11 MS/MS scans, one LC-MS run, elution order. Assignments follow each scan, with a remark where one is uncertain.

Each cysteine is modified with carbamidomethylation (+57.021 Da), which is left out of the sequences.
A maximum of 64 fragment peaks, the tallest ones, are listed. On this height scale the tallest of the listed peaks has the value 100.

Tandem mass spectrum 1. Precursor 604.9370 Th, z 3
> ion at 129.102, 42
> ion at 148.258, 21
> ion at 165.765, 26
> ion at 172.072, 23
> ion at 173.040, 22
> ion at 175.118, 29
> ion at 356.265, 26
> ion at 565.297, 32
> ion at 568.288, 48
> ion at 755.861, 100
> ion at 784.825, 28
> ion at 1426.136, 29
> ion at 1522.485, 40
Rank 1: DGEPYDPQREPSHER via the M+1 peak
P(correct): 0.60
Lower-ranked matches: anything else, 0.40
Measured neutral mass: 1811.789 Da (M+1 peak)
Annotated peaks:
mz,ion
175.118,y1
568.288,y9++
755.861,y12++

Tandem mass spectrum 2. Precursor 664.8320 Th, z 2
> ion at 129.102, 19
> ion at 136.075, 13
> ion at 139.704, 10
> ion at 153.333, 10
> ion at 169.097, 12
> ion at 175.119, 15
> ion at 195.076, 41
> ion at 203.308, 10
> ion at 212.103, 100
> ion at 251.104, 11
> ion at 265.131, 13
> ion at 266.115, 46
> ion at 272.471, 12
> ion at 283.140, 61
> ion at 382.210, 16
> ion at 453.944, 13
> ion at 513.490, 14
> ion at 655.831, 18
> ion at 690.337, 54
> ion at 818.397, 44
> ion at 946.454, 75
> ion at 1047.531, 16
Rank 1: NPAVQQGAMNAAR via the M+1 peak
P(correct): 0.99
Molecular formula: C53H90N20O18S
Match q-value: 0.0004
Species: Dictyostelium discoideum
Measured neutral mass: 1327.649 Da (M+1 peak)
Order not fixed by the main ion series: N1-P2, G7-A12
Annotated peaks:
mz,ion
169.097,internal-PA
175.119,y1
195.076,b2-NH3
212.103,b2
265.131,b3-H2O
266.115,b3-NH3
283.140,b3
382.210,b4
690.337,y7
818.397,y8
946.454,y9

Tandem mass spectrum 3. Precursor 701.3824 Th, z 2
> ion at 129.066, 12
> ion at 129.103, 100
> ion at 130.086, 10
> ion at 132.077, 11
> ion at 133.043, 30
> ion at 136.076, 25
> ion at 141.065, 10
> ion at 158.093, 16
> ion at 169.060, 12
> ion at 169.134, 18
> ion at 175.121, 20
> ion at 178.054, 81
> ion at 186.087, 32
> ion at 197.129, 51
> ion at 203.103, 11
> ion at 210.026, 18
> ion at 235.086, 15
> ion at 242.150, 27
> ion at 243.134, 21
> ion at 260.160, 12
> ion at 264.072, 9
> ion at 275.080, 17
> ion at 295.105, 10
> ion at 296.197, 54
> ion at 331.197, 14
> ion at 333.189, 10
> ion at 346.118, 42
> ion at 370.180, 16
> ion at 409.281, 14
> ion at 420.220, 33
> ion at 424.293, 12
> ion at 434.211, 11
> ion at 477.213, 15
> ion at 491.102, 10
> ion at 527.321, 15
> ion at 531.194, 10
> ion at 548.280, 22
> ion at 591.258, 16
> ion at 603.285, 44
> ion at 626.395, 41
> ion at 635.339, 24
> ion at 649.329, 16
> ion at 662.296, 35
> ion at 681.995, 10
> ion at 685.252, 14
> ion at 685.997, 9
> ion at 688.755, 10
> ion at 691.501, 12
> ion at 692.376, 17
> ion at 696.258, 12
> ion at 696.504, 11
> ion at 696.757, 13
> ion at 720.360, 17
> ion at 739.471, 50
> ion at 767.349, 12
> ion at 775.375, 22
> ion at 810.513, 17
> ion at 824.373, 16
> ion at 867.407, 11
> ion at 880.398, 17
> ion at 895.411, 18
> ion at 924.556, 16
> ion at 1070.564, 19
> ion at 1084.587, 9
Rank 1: TTKPVVIANCGQL via the M+1 peak
P(correct): 0.99
Molecular formula: C60H105N17O19S
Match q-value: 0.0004
Species: Dictyostelium discoideum
Measured neutral mass: 1400.750 Da (M+1 peak)
Order not fixed by the main ion series: P4-V5
Annotated peaks:
mz,ion
133.043,imm(C(cam))
203.103,b2
242.150,y2-H2O
243.134,y2-NH3
260.160,y2
296.197,internal-PVV
331.197,b3
346.118,internal-ANC
409.281,internal-PVVI
424.293,internal-KPVV
477.213,y4
527.321,b5
591.258,y5
626.395,b6
635.339,b12++
662.296,y6
692.376,precursor-NH3++
739.471,b7
775.375,y7
810.513,b8
924.556,b9
1070.564,y10
1084.587,b10

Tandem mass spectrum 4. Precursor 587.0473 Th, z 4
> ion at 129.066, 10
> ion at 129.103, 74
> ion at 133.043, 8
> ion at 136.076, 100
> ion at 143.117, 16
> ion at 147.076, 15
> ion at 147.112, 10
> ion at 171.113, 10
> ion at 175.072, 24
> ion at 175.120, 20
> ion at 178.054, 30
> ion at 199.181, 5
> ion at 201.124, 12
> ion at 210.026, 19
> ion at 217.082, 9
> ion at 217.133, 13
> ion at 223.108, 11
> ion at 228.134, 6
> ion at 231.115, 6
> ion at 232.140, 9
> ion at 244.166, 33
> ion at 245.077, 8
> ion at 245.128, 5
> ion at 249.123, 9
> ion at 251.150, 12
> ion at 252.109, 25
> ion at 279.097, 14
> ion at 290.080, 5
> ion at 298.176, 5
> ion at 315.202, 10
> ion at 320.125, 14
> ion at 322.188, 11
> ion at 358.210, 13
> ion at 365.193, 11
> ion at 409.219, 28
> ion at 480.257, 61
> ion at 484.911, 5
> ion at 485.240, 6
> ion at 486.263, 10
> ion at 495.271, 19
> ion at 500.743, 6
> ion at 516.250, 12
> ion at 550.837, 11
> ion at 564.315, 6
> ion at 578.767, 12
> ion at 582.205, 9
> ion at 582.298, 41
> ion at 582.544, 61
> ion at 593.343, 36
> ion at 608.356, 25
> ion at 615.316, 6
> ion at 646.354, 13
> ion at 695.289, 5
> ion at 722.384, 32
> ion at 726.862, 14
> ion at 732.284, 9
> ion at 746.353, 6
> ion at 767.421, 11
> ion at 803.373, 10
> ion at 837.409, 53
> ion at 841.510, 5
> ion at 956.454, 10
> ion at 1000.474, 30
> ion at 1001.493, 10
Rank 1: EFKEVMKPFEENDIIHNPK via the M+1 peak
P(correct): 0.90
Molecular formula: C106H162N26O32S
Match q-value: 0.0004
Species: Dictyostelium discoideum
Measured neutral mass: 2344.160 Da (M+1 peak)
Order not fixed by the main ion series: E1-K7, P8-I14
Annotated peaks:
mz,ion
129.103,y1-H2O
147.112,y1
244.166,y2
249.123,a2
358.210,y3
365.193,internal-IHN
484.911,y12+++
486.263,b8-H2O++
495.271,y4
516.250,b4-H2O
582.298,precursor-H2O++++
582.544,precursor-NH3++++
608.356,y5
615.316,b5-H2O
726.862,y12++
732.284,internal-PFEEND
746.353,b6-H2O
803.373,b13-H2O++

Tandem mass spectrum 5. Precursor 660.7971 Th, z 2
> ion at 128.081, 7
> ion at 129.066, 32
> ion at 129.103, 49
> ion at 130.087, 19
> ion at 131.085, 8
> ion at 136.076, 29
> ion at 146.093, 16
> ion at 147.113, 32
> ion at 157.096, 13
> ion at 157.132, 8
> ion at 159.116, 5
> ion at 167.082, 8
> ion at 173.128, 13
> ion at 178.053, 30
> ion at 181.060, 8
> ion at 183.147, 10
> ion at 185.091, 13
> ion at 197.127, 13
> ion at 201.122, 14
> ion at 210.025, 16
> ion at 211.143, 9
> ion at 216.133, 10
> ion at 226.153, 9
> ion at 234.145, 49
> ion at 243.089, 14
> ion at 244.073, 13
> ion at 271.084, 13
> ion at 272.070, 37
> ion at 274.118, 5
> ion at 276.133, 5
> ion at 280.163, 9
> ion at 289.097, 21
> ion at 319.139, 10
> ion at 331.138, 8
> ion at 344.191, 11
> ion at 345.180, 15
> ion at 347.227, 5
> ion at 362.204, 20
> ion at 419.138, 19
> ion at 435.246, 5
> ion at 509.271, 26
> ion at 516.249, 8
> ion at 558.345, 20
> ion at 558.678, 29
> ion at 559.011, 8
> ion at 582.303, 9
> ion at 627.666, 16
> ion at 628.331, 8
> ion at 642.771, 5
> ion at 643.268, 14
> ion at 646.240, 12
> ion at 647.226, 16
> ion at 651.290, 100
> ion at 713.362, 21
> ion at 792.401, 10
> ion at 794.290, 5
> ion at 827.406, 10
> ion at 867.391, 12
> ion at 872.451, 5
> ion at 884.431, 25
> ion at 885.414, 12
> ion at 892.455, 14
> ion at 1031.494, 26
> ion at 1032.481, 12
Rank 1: QCFGNGFFQSK via the M+1 peak
P(correct): 0.99
Molecular formula: C59H82N16O17S
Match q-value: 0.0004
Species: Dictyostelium discoideum
Measured neutral mass: 1319.580 Da (M+1 peak)
Order not fixed by the main ion series: Q1-C2, G6-F7
Annotated peaks:
mz,ion
129.103,y1-H2O
130.087,y1-NH3
147.113,y1
216.133,y2-H2O
234.145,y2
271.084,b2-H2O
272.070,b2-NH3
276.133,internal-FQ
289.097,b2
319.139,internal-FGN
344.191,y3-H2O
345.180,y3-NH3
362.204,y3
419.138,b3-NH3
509.271,y4
516.249,y9++
646.240,b6-H2O
647.226,b6-NH3
651.290,precursor-H2O++
713.362,y6
794.290,b7-NH3
827.406,y7
884.431,y8
1031.494,y9

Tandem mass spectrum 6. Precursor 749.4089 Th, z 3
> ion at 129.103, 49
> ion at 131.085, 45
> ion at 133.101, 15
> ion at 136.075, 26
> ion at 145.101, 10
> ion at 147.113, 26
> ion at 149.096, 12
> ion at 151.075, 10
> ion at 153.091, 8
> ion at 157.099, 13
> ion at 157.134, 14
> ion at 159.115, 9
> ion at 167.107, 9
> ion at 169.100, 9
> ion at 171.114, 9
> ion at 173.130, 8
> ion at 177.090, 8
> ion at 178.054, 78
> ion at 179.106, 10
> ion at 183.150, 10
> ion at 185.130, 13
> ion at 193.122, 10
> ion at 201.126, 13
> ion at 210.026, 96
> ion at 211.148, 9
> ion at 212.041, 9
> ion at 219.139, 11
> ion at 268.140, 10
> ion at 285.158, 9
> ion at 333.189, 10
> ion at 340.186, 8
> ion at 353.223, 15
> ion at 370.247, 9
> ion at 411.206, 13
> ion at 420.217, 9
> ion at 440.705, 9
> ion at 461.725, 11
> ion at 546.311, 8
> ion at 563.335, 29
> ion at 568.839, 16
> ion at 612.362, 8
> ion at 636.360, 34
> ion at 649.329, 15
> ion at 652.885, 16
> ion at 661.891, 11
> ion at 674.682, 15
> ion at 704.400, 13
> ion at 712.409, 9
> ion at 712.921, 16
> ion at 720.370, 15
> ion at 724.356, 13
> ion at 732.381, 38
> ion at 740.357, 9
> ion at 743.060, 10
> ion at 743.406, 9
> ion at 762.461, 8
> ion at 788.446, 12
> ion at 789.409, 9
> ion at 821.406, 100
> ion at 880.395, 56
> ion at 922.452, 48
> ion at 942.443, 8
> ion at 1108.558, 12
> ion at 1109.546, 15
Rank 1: QKIPIELSNLSVTPSTSSNTK via the M+2 peak
P(correct): 0.90
Molecular formula: C96H166N26O35
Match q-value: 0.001
Species: Dictyostelium discoideum
Measured neutral mass: 2245.205 Da (M+2 peak)
Order not fixed by the main ion series: Q1-I3, P4-L10, S15-T20
Annotated peaks:
mz,ion
129.103,y1-H2O
147.113,y1
340.186,internal-PIE
353.223,b3-NH3
370.247,b3
411.206,y8++
461.725,y9++
568.839,b10++
612.362,b11++
652.885,b12-H2O++
661.891,b12++
712.409,b13++
724.356,y7
821.406,y8
922.452,y9
1108.558,y11

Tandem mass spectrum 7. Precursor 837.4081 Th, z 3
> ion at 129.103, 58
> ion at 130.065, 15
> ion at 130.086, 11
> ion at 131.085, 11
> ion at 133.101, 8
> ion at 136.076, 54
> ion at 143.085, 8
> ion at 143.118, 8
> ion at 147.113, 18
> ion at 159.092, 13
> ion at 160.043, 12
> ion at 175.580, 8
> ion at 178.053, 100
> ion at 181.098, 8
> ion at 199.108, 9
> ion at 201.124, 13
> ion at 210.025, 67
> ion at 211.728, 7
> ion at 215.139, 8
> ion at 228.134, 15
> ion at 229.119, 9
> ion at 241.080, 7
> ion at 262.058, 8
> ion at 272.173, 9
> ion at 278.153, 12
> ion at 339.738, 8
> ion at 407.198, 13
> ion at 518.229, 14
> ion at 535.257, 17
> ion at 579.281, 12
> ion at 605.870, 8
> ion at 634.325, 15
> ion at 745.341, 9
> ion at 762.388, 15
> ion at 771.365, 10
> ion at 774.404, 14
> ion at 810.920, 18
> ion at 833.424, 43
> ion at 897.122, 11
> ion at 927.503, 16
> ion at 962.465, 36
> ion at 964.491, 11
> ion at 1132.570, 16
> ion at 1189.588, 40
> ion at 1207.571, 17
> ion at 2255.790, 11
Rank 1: VEKAPTESYSDIGGLEAQVQEMK via the M+1 peak
P(correct): 0.99
Molecular formula: C107H173N27O40S
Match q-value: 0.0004
Species: Dictyostelium discoideum
Measured neutral mass: 2509.202 Da (M+1 peak)
Order not fixed by the main ion series: V1-E2, K3-D11, G14-L15
Annotated peaks:
mz,ion
129.103,y1-H2O
130.086,y1-NH3
136.076,imm(Y)
147.113,y1
181.098,internal-PT-H2O
199.108,internal-PT
201.124,a2
228.134,internal-QV
229.119,b2
278.153,y2
407.198,y3
518.229,y4-NH3
535.257,y4
634.325,y5
762.388,y6
833.424,y7
962.465,y8
1132.570,y10
1189.588,y11
1207.571,b11

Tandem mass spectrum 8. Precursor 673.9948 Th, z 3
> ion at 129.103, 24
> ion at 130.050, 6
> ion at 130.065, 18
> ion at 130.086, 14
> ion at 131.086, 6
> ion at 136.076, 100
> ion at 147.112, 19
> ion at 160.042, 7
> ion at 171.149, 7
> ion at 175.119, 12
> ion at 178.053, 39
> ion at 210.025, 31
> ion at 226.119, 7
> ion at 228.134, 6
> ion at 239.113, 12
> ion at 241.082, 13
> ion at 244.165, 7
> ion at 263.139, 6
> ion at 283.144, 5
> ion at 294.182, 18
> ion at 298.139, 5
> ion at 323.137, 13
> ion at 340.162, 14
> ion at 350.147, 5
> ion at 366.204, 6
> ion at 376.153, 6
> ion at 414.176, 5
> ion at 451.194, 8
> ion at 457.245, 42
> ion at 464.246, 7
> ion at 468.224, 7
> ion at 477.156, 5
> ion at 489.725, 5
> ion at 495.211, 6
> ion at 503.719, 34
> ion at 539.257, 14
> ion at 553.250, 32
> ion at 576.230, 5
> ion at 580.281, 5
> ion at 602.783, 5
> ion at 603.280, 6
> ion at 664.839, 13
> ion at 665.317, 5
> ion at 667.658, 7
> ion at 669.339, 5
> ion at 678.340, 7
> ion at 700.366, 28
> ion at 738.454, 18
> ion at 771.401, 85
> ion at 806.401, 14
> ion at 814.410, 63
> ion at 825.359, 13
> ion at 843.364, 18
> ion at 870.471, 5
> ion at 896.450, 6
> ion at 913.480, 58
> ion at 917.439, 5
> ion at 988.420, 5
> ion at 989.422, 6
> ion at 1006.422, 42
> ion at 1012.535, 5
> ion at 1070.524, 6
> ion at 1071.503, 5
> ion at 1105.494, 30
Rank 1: QTHTPYDYVVNGSVYFK via the M+2 peak
P(correct): 0.99
Molecular formula: C94H132N22O28
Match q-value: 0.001
Species: Dictyostelium discoideum
Measured neutral mass: 2018.963 Da (M+2 peak)
Order not fixed by the main ion series: Q1-T4, Y6-D7, G12-V14
Annotated peaks:
mz,ion
129.103,y1-H2O
130.086,y1-NH3
136.076,imm(Y)
147.112,y1
239.113,internal-TH
263.139,internal-YV
283.144,b5++
294.182,y2
340.162,internal-THT
350.147,b3-NH3
376.153,internal-PYD
451.194,b4-NH3
457.245,y3
468.224,b4
495.211,b8-NH3++
503.719,b8++
553.250,b9++
602.783,b10++
603.280,b10++ iso1
667.658,precursor-NH3+++
700.366,y6
814.410,y7
825.359,b7-H2O
843.364,b7
896.450,y8-NH3
913.480,y8
988.420,b8-H2O
989.422,b8-H2O iso1
1006.422,b8
1012.535,y9
1105.494,b9

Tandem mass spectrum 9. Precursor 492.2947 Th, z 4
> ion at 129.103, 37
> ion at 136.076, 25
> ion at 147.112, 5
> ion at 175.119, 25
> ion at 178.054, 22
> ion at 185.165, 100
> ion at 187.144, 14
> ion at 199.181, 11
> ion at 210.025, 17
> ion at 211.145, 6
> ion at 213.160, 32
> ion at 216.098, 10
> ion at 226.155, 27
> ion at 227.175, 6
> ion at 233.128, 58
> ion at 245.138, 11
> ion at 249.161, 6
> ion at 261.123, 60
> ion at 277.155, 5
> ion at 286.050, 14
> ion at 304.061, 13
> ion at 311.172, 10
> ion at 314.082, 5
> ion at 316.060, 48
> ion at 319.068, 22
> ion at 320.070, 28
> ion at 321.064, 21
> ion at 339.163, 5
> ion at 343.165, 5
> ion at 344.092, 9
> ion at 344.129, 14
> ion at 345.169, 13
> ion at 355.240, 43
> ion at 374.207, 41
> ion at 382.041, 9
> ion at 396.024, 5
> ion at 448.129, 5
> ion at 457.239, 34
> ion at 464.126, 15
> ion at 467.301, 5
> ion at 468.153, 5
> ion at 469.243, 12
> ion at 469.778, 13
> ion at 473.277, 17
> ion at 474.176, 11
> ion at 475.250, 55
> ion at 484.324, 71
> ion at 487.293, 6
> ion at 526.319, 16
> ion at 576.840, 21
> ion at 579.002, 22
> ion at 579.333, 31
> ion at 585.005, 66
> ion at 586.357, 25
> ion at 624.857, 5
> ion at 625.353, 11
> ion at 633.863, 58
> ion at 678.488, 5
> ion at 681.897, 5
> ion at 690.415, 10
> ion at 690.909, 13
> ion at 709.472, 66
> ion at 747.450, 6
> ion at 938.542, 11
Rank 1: VIPYLINTLNDPKPLVR via the M+1 peak
P(correct): 0.99
Molecular formula: C92H153N23O24
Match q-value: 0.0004
Species: Dictyostelium discoideum
Measured neutral mass: 1965.150 Da (M+1 peak)
Order not fixed by the main ion series: V1-I2, P3-Y4, N10-D11, P12-K13, P14-V16
Annotated peaks:
mz,ion
136.076,imm(Y)
175.119,y1
185.165,a2
199.181,internal-LI-CO
211.145,internal-IP
213.160,b2
216.098,internal-NT
226.155,internal-PK
227.175,internal-LI
233.128,internal-PY-CO
249.161,internal-YL-CO
261.123,internal-PY
277.155,internal-YL
355.240,y6++
374.207,internal-IPY
467.301,y4-NH3
469.778,y8++
473.277,b4
484.324,y4
487.293,internal-IPYL
526.319,y9++
576.840,y10++
585.005,y15+++
586.357,b5
624.857,y11-H2O++
625.353,y11-NH3++
633.863,y11++
681.897,y12-NH3++
709.472,y6
938.542,y8

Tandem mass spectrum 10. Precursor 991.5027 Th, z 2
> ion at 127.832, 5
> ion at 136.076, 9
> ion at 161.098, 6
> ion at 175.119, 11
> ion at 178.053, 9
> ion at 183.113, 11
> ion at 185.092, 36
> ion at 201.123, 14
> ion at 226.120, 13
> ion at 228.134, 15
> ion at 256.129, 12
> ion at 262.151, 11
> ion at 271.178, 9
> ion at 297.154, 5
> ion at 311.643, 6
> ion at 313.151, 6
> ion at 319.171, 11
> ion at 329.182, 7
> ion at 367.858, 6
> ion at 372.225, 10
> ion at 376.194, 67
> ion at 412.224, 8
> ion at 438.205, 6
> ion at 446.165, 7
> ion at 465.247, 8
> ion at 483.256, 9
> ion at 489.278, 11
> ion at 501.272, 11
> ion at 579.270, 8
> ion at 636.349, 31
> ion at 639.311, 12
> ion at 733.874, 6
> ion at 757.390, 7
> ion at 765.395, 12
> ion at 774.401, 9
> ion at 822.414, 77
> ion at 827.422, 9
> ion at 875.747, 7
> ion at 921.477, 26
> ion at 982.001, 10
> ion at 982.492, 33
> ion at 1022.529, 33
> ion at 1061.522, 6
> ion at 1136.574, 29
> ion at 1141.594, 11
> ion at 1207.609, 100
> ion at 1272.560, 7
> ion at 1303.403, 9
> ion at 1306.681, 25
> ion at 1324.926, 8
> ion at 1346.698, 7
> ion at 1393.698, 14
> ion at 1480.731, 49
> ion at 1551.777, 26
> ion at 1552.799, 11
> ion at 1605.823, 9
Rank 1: GAVTTASSVANTVGEFLGGSR via the M+1 peak
P(correct): 0.99
Molecular formula: C83H137N25O31
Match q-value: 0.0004
Species: Dictyostelium discoideum
Measured neutral mass: 1980.991 Da (M+1 peak)
Order not fixed by the main ion series: G1-V3
Annotated peaks:
mz,ion
175.119,y1
183.113,internal-VT-H2O
201.123,internal-VT
228.134,b3
262.151,y2
319.171,y3
329.182,b4
376.194,y4
412.224,b5-H2O
483.256,b6-H2O
489.278,y5
501.272,b6
636.349,y6
765.395,y7
774.401,b9
822.414,y8
827.422,b10-H2O
921.477,y9
982.001,precursor-H2O++
982.492,precursor-NH3++
1022.529,y10
1136.574,y11
1141.594,b13-H2O
1207.609,y12
1306.681,y13
1393.698,y14
1480.731,y15
1551.777,y16
1605.823,b17

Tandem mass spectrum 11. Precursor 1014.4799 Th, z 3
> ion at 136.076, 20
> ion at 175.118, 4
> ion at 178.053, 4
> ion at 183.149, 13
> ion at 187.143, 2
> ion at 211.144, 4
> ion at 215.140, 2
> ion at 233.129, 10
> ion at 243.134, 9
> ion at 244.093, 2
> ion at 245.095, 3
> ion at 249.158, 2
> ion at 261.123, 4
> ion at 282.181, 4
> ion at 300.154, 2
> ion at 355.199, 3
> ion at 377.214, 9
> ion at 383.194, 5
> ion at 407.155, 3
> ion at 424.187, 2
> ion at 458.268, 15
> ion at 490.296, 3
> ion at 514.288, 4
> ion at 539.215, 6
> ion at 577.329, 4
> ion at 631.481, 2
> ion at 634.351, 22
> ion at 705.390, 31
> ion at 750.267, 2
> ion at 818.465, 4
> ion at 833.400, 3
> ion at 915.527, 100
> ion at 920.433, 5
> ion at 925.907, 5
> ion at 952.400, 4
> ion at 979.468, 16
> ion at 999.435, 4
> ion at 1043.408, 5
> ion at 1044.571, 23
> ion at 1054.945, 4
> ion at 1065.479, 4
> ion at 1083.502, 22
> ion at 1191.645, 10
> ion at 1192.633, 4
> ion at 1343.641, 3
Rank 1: LEGTIYDQYPYYDNNFEPIAGSLTTR via the M+1 peak
P(correct): 0.99
Molecular formula: C138H198N32O46
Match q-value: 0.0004
Species: Dictyostelium discoideum
Measured neutral mass: 3040.418 Da (M+1 peak)
Order not fixed by the main ion series: L1-E2, T4-I5, Y6-Q8, P10-N15
Annotated peaks:
mz,ion
136.076,imm(Y)
175.118,y1
183.149,internal-PI-CO
211.144,internal-PI
215.140,a2
233.129,internal-YP-CO
243.134,b2
244.093,internal-DQ
261.123,internal-YP
282.181,internal-PIA
300.154,b3
377.214,y3
383.194,b4-H2O
407.155,internal-YDQ
424.187,internal-YPY
458.268,y9++
490.296,y4
514.288,b5
539.215,internal-PYYD
577.329,y5
634.351,y6
705.390,y7
818.465,y8
915.527,y9
920.433,b8
979.468,y17++
1044.571,y10
1065.479,b9-H2O
1083.502,b9
1191.645,y11

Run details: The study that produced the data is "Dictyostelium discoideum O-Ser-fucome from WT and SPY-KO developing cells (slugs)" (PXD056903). The biological source of the sample is Dictyostelium discoideum. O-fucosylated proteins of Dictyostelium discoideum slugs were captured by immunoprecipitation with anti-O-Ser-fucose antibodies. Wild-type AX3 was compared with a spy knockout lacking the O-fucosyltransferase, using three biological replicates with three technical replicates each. Digestion protease: trypsin. Acquisition: HCD on Q Exactive Plus.